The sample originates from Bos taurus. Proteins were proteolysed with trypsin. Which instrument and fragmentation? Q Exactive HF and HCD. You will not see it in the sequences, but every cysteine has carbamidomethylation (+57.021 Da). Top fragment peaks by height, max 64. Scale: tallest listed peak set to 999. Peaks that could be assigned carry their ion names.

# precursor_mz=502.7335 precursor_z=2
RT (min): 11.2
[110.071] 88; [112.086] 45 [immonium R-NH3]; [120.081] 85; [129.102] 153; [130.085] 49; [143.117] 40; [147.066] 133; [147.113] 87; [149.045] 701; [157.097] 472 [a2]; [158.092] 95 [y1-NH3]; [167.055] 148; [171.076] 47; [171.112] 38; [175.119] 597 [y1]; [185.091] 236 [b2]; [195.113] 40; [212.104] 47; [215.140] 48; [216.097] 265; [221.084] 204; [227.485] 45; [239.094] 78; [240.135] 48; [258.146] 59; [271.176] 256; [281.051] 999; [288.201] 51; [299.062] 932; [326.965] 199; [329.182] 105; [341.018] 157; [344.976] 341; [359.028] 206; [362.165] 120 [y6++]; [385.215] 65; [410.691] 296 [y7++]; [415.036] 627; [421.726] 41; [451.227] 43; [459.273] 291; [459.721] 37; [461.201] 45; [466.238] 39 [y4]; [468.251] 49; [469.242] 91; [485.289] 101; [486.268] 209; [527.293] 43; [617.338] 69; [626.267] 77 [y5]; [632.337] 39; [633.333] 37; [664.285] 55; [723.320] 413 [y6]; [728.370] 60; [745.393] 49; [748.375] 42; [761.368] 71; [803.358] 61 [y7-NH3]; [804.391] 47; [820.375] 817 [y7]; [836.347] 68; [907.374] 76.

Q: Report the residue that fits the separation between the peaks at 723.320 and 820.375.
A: Delta = 97.055; match: proline (P) (residue mass 97.053).

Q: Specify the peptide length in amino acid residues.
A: 9 amino acid residues.

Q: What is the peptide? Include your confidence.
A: SPPPCAYGR (prob. 99%)

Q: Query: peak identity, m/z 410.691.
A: The peak at m/z 410.691 comes from y7++, that is, the last 7 residues (PPCAYGR), charge 2+.

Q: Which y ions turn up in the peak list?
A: y1, y4, y5, y6 and y7.

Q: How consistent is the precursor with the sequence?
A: Since the calculated m/z is 502.7346, the error works out to -2.1 ppm.